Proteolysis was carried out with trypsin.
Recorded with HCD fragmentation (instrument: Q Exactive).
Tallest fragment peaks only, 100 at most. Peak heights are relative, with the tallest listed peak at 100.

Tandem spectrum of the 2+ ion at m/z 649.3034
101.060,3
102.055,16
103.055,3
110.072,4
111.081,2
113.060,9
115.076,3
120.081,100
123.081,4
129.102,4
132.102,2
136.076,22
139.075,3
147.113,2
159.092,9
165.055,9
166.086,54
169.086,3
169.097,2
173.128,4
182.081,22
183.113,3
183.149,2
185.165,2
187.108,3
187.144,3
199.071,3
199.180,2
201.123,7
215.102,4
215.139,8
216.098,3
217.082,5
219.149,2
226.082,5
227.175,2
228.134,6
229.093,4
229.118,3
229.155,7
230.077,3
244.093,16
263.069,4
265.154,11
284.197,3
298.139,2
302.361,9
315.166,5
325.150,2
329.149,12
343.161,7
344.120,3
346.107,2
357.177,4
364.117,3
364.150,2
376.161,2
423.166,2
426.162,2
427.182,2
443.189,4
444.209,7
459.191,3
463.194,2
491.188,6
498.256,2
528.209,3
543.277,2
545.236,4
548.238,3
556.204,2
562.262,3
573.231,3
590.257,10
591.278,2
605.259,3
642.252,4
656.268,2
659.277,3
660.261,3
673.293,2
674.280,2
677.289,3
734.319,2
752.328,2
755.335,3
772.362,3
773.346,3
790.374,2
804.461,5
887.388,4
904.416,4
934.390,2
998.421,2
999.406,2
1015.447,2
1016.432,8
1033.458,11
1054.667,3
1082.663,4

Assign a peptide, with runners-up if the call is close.
VDNNFSLNEVF (90%)

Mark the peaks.
102.055 [imm(E)], 120.081 [imm(F)], 166.086 [y1], 173.128 [internal-SL-CO], 183.113 [internal-SL-H2O], 187.108 [a2], 201.123 [internal-SL], 215.102 [b2], 216.098 [internal-NE-CO], 226.082 [internal-NE-H2O], 228.134 [internal-LN], 229.093 [internal-NN], 229.118 [internal-EV], 230.077 [internal-DN], 244.093 [internal-NE], 265.154 [y2], 315.166 [internal-SLN], 325.150 [internal-NEV-H2O], 329.149 [b3], 343.161 [internal-NEV], 344.120 [internal-DNN], 357.177 [internal-LNE], 376.161 [internal-NNF], 426.162 [b4-NH3], 443.189 [b4], 444.209 [internal-SLNE], 463.194 [internal-NNFS], 491.188 [internal-DNNF], 562.262 [a5], 573.231 [b5-NH3], 590.257 [b5], 659.277 [b6-H2O], 660.261 [b6-NH3], 677.289 [b6], 772.362 [b7-H2O], 773.346 [b7-NH3], 790.374 [b7], 887.388 [b8-NH3], 904.416 [b8], 1015.447 [b9-H2O], 1016.432 [b9-NH3], 1033.458 [b9]

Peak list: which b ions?
b2, b3, b4, b5, b6, b7, b8 and b9.